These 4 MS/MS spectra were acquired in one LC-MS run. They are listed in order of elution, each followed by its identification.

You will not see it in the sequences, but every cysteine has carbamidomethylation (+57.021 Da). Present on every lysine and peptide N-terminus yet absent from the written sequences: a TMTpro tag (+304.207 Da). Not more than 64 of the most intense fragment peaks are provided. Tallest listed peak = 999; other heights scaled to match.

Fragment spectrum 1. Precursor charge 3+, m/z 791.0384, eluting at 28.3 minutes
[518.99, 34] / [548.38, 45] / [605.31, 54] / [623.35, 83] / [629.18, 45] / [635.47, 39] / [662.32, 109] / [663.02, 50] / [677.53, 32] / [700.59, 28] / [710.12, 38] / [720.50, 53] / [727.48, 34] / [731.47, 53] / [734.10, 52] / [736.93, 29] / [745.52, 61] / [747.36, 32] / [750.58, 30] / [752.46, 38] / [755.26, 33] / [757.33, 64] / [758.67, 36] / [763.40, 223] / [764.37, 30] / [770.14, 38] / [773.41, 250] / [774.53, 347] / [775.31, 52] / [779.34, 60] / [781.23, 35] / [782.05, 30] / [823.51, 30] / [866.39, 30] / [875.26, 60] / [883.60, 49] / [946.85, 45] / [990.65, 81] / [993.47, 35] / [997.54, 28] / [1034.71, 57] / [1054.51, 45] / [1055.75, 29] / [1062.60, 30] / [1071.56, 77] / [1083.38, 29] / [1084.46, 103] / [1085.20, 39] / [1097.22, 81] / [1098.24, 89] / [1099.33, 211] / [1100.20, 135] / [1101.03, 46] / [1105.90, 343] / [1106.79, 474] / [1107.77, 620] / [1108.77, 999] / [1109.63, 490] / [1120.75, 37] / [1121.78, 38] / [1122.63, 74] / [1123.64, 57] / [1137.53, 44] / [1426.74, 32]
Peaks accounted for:
y7: 752.46
y12: 1097.22
y22++: 990.65
b4: 623.35
b5: 720.50
b6: 883.60
b8: 997.54
b9: 1054.51
b22++: 1099.33
b4-H2O: 605.31
Potential peptides:
* SSGSPYGGGYGSGGGSGGYGSRR - 0.90
Mods: only the fixed ones | Molecular formula: C92[13C]7H148N30[15N]2O36 | Precursor mass error: +1.0 ppm | Bonds covered: 9 of 22 | Measured neutral mass: 2370.093 Da

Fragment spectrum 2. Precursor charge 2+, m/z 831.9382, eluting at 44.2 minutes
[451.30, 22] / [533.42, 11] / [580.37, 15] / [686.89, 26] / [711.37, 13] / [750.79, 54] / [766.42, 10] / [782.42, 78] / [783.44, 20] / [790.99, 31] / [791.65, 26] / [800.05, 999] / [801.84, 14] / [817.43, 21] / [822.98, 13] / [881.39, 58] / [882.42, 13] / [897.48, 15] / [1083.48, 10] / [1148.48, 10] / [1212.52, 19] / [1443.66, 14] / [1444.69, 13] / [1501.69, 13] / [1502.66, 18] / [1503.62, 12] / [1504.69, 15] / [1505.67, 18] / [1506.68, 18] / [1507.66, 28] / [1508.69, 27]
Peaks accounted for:
y1: 451.30
y2: 580.37
y3: 711.37
y4: 782.42
b5: 766.42
b6: 881.39
b8: 1083.48
b9: 1212.52
y4 M+1: 783.44
b6 M+1: 882.42
Potential peptides:
* GM(ox)GSLDAMEK - 0.90
Mods: oxidation on M2 | Molecular formula: C57[13C]14H121N13[15N]4O23S2 | Precursor mass error: +0.3 ppm | Bonds covered: 5 of 9 | Measured neutral mass: 1661.862 Da

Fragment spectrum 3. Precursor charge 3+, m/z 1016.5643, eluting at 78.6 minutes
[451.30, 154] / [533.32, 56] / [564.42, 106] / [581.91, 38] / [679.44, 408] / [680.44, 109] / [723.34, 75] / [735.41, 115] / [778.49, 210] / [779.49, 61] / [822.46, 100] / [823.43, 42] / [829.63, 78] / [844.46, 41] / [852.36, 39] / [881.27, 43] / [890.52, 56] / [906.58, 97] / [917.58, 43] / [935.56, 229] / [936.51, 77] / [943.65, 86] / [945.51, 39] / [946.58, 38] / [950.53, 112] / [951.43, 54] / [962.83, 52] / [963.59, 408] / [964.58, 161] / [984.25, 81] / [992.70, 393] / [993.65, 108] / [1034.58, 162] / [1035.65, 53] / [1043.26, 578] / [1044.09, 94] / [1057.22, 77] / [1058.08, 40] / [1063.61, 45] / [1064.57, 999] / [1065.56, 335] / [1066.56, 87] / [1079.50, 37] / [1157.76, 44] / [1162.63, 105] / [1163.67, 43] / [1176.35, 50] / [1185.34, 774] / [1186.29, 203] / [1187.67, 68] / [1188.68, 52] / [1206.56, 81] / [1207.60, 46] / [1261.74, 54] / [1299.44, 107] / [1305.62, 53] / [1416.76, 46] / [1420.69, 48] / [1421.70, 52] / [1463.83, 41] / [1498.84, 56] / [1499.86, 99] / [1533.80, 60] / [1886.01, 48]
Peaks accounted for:
y1: 451.30
y2: 564.42
y3: 679.44
y4: 778.49
y5: 906.58
y6: 963.59
y7: 1034.58
y8: 1162.63
y9: 1261.74
y16++: 992.70
y17++: 1057.22
b4: 735.41
b5: 822.46
b6: 935.56
b7: 1064.57
b11: 1416.76
b13++: 829.63
b15: 1886.01
b15++: 943.65
b17++: 1043.26
b20++: 1185.34
b22++: 1299.44
y6-H2O: 945.51
b6-H2O: 917.58
b20-H2O++: 1176.35
y3 M+1: 680.44
y4 M+1: 779.49
b5 M+1: 823.43
b6 M+1: 936.51
y6 M+1: 964.58
y7 M+1: 1035.65
b7 M+1: 1065.56
y8 M+1: 1163.67
Potential peptides:
* TTDISIEPPSAQLEVQAGQVDLK - 0.99
Mods: only the fixed ones | Molecular formula: C121[13C]14H225N29[15N]4O45 | Precursor mass error: +0.9 ppm | Bonds covered: 15 of 22 | Measured neutral mass: 3046.671 Da

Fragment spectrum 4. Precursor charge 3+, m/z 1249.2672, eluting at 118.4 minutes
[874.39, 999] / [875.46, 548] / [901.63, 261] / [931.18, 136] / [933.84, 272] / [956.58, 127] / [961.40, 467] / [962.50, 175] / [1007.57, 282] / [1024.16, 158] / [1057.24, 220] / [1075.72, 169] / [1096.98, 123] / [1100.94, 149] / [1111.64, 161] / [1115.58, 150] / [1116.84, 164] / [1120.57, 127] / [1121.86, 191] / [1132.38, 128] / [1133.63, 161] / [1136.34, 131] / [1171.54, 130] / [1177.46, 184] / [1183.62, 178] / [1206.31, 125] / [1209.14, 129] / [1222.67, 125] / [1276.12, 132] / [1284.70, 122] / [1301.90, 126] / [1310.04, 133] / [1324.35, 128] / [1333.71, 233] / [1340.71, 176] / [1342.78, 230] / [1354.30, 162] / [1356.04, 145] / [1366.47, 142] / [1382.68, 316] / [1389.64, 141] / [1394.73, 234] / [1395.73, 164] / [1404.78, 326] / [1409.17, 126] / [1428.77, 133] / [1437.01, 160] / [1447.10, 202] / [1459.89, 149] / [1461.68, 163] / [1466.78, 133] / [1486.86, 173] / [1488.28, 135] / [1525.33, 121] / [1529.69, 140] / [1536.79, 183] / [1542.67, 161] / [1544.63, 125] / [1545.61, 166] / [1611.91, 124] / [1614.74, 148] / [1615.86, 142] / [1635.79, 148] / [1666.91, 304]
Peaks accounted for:
y7: 874.39
y8: 961.40
y10: 1177.46
b10: 1394.73
b12: 1536.79
b8-NH3: 1115.58
y7 M+1: 875.46
b10 M+1: 1395.73
Potential peptides:
* QPFADVIGYVAAEEAFVNDIDESSPGTEWER - 0.90
Mods: only the fixed ones | Molecular formula: C161[13C]7H246N38[15N]2O57 | Precursor mass error: +1.1 ppm | Bonds covered: 5 of 30 | Measured neutral mass: 3744.780 Da

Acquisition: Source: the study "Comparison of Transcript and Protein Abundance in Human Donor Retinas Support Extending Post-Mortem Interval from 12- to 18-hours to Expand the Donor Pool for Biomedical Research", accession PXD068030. Taxon: Homo sapiens. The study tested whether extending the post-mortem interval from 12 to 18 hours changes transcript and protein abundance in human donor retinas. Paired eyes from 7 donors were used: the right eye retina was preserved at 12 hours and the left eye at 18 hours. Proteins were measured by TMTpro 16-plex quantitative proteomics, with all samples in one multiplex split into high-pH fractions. Sample details: material: retina (macular punch inferior to fovea); mixed in multiplex: post-mortem interval 12 h and 18 h, 7 donors; fraction: high pH fraction 22% acetonitrile. The digest was prepared with trypsin. How were the spectra acquired? On Orbitrap Eclipse, using CID. Fragment masses are of low resolution, good to about 0.5 m/z.